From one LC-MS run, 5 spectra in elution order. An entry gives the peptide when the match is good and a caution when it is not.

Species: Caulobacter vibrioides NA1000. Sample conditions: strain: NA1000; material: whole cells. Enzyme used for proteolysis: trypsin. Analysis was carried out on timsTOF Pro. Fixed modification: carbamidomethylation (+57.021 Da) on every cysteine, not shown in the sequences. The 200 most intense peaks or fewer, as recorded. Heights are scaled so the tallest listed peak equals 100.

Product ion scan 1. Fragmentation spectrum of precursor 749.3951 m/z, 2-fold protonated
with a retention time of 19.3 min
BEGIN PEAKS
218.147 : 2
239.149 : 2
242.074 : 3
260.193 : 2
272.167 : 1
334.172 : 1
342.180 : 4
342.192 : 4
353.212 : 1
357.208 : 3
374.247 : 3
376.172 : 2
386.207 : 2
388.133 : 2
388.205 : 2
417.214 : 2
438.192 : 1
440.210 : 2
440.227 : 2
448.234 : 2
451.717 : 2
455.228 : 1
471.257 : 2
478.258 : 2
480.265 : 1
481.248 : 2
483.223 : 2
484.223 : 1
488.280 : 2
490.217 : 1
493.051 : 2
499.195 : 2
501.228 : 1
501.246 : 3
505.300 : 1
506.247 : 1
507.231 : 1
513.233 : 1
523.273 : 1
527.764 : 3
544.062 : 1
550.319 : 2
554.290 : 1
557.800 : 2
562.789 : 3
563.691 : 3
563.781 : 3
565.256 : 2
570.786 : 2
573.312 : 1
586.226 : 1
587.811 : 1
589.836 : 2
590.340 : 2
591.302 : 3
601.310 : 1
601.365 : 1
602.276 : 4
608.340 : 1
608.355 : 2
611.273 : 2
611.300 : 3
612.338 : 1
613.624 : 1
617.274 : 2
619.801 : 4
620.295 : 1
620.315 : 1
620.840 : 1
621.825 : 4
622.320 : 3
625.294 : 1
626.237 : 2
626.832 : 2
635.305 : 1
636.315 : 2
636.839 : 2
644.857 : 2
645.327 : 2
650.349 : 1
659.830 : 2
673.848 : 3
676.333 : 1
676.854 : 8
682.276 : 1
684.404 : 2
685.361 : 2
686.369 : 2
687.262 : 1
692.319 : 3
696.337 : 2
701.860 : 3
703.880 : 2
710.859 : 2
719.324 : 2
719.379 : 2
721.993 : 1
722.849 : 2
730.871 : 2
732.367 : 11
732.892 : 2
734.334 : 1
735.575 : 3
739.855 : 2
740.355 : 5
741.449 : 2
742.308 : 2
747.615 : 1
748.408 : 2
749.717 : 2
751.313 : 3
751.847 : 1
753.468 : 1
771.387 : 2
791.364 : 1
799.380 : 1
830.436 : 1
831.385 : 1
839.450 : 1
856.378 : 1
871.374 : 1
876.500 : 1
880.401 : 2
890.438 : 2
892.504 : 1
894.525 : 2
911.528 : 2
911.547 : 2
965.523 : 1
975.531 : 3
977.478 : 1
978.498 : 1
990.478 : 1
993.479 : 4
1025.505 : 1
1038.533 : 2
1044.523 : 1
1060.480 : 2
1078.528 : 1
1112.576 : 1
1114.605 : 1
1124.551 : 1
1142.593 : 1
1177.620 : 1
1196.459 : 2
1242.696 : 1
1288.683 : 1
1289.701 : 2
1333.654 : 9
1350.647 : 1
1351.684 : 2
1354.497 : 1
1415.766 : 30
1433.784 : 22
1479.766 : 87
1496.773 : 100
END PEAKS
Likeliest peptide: QKEHLNM[+15.9949]LNNLK
Probability: 0.90
Not ruled out: n/a
Matched peaks:
- b_2-18, 239.149
- y_2, 260.193
- y_3-17, 357.208
- b_3, 386.207
- b_7-18^2+, 440.210
- y_4-17, 471.257
- y_4, 488.280
- b_9^2+, 562.789
- y_5, 601.365
- b_10^2+, 619.801
- b_11^2+, 676.333
- y_11-17^2+, 676.854
- y_6-64, 684.404
- y_11^2+, 685.361
- b_6-18, 732.367
- b_7-17, 880.401
- y_8-64, 911.528
- y_8, 975.531
- b_8-17, 993.479
- y_9, 1112.576
- b_9, 1124.551
- b_11-18, 1333.654
- b_11, 1351.684

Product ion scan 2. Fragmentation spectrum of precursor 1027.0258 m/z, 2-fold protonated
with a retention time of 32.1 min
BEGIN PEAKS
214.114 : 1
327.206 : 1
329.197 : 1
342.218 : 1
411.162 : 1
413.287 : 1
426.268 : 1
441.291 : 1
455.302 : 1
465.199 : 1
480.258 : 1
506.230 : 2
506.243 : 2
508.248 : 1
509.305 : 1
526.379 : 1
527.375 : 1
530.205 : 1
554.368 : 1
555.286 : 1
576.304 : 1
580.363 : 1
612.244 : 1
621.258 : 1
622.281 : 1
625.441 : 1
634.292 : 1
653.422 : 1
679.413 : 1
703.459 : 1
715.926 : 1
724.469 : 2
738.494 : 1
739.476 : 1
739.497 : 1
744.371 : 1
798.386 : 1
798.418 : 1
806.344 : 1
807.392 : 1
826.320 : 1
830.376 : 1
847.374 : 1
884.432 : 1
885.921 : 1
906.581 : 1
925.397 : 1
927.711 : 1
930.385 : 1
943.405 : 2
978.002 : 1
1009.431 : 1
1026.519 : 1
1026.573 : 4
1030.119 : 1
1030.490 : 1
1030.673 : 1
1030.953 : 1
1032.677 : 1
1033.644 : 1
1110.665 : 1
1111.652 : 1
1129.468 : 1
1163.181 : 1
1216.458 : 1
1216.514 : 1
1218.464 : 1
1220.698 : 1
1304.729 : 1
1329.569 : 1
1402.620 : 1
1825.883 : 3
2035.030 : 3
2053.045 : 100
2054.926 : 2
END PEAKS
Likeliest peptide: VKGGVLVALSADHGGADMAER
Probability: 0.90
Not ruled out: n/a
Matched peaks:
- b_4, 342.218
- a_5, 413.287
- b_5, 441.291
- y_4, 506.243
- b_6, 554.368
- y_5, 621.258
- b_8, 724.469
- y_16-17^2+, 798.386
- y_8, 806.344
- b_10-18, 906.581
- y_9-18, 925.397
- y_9, 943.405
- b_12, 1110.665
- y_11, 1129.468
- y_12, 1216.514
- b_14, 1304.729
- y_13, 1329.569
- y_19, 1825.883
- precursor, 2053.045

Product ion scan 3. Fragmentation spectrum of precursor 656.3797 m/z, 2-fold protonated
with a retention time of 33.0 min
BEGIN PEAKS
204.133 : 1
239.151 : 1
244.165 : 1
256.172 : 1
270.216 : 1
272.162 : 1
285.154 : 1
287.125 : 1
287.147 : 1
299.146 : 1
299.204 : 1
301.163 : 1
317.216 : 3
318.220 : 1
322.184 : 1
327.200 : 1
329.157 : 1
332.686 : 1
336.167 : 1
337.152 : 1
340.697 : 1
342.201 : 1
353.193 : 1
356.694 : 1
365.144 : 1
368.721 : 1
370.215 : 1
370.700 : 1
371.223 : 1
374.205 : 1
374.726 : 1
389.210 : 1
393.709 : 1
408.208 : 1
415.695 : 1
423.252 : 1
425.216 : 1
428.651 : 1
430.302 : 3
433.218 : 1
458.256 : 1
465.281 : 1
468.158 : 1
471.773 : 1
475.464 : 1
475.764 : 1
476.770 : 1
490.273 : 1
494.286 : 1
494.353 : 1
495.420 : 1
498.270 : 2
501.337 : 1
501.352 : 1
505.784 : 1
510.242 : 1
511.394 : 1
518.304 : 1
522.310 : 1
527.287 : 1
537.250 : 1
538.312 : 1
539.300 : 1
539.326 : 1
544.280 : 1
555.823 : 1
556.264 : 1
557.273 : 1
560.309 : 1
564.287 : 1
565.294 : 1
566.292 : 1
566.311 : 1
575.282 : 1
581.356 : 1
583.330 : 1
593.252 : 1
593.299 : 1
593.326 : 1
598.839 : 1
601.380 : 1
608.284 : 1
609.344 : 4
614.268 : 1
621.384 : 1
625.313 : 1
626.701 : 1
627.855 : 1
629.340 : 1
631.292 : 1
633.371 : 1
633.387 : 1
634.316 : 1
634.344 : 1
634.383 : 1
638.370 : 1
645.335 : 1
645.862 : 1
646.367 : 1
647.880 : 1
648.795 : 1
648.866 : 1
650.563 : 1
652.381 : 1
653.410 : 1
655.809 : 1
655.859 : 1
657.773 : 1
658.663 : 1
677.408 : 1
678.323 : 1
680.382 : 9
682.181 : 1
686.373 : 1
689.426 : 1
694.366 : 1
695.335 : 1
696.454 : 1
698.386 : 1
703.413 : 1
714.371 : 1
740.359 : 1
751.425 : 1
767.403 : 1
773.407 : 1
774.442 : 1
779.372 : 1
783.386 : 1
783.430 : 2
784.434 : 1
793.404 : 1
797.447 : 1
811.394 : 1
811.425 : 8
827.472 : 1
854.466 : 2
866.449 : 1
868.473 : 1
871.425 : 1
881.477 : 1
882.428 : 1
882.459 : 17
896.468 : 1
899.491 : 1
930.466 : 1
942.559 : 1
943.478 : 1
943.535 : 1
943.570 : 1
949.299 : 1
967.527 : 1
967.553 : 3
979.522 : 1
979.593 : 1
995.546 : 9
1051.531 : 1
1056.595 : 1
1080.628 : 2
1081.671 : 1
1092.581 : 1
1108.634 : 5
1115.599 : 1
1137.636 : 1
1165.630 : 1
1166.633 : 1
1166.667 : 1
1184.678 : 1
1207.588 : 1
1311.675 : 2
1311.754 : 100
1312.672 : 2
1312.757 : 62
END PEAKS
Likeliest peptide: VRNPAAAMALIGK
Probability: 0.99
Not ruled out: n/a
Matched peaks:
- y_2, 204.133
- b_2-17, 239.151
- b_2, 256.172
- y_3, 317.216
- b_7^2+, 340.697
- b_3-17, 353.193
- b_3, 370.215
- y_9^2+, 423.252
- y_4, 430.302
- b_9-17^2+, 433.218
- y_10^2+, 471.773
- b_10^2+, 498.270
- y_5, 501.337
- b_5, 538.312
- b_12^2+, 583.330
- b_6, 609.344
- b_7, 680.382
- y_7, 703.413
- y_8, 774.442
- a_8, 783.430
- a_8 M+1, 784.434
- b_8-18, 793.404
- b_8, 811.425
- a_9, 854.466
- b_9, 882.459
- y_10, 942.559
- a_10, 967.553
- b_10, 995.546
- y_11, 1056.595
- a_11, 1080.628
- b_11, 1108.634
- b_12, 1165.630
- b_12 M+1, 1166.633
- precursor, 1311.754
- precursor M+1, 1312.757

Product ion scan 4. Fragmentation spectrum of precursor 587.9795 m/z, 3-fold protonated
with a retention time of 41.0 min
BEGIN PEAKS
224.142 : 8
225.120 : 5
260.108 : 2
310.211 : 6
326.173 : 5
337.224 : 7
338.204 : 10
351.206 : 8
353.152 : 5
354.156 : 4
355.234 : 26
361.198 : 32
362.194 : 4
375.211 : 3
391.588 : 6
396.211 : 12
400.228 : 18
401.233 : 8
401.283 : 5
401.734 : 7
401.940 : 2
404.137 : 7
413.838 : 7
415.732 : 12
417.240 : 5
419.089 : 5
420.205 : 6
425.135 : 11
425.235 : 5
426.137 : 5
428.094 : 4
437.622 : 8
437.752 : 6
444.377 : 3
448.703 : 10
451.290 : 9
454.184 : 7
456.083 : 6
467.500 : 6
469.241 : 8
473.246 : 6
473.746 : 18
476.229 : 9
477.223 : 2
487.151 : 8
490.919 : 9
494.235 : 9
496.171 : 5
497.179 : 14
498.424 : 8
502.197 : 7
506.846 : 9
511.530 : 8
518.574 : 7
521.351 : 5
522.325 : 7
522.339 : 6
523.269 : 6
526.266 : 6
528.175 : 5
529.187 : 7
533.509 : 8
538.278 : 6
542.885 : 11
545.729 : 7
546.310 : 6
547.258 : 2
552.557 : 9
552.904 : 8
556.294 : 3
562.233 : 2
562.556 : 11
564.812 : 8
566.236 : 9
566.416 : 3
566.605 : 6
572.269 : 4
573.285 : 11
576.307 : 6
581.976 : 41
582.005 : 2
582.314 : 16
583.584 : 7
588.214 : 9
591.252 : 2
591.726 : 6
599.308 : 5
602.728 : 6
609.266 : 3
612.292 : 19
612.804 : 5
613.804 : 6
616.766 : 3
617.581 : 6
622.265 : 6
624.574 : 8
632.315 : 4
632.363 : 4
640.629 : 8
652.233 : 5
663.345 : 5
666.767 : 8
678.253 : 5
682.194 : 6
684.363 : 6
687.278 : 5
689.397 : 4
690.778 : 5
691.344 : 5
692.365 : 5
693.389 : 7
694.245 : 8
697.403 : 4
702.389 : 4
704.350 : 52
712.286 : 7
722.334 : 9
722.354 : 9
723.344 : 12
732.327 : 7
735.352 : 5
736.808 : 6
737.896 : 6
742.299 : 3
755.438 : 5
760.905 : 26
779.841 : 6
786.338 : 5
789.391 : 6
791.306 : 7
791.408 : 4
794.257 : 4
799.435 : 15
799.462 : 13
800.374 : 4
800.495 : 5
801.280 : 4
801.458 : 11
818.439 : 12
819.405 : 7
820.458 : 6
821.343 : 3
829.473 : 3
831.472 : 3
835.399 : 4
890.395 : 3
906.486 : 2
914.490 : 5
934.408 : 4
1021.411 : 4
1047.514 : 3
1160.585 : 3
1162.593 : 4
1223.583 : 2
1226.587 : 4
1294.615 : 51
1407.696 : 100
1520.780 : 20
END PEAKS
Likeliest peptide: QLILAGDHDPLIDWR
Probability: 0.99
Not ruled out: n/a
Matched peaks:
- b_2-18, 224.142
- b_2-17, 225.120
- int DPL, 326.173
- b_3-18, 337.224
- b_3-17, 338.204
- b_3, 355.234
- y_2, 361.198
- y_6^2+, 400.228
- b_8-18^2+, 415.732
- b_4-17, 451.290
- b_9-18^2+, 473.246
- y_3, 476.229
- b_5-18, 521.351
- b_5-17, 522.325
- y_8^2+, 526.266
- precursor-18^3+, 581.976
- precursor-18^3+ M+1, 582.314
- y_10^2+, 612.292
- b_13-18^2+, 692.365
- b_7-18, 693.389
- y_5, 702.389
- y_12^2+, 704.350
- y_13^2+, 760.905
- y_6, 799.435
- y_10, 1223.583
- y_11, 1294.615
- y_12, 1407.696
- y_13, 1520.780

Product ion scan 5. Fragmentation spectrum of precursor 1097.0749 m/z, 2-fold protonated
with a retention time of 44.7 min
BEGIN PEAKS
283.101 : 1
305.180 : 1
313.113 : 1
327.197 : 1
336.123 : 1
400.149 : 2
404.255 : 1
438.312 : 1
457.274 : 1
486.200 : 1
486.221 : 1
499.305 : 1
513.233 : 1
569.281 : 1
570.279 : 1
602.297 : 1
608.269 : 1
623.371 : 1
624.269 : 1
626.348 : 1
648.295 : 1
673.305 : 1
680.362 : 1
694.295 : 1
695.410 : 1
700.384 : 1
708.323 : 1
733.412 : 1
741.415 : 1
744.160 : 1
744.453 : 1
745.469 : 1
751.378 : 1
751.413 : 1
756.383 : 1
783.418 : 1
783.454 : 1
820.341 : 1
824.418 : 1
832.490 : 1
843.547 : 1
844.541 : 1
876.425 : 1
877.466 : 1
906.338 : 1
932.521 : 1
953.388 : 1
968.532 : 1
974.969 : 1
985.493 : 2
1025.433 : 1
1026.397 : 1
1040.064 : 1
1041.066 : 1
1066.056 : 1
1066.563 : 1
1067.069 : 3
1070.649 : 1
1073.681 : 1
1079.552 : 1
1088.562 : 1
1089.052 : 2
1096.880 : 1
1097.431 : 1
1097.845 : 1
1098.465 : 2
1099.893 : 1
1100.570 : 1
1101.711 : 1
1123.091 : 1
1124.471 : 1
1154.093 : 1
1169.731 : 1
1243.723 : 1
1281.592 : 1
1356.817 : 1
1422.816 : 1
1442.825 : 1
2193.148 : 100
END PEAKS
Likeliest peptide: DGASSIYGSDAVAGVVNIITKR
Probability: 0.60
Not ruled out: n/a
Matched peaks:
- b_4-18, 313.113
- b_5-18, 400.149
- y_3, 404.255
- b_6-18, 513.233
- b_7, 694.295
- y_15-18^2+, 741.415
- b_9-18, 820.341
- y_7, 843.547
- b_10, 953.388
- y_10, 1070.649
- precursor-17^2+, 1088.562
- y_11, 1169.731
- y_14, 1442.825
- precursor, 2193.148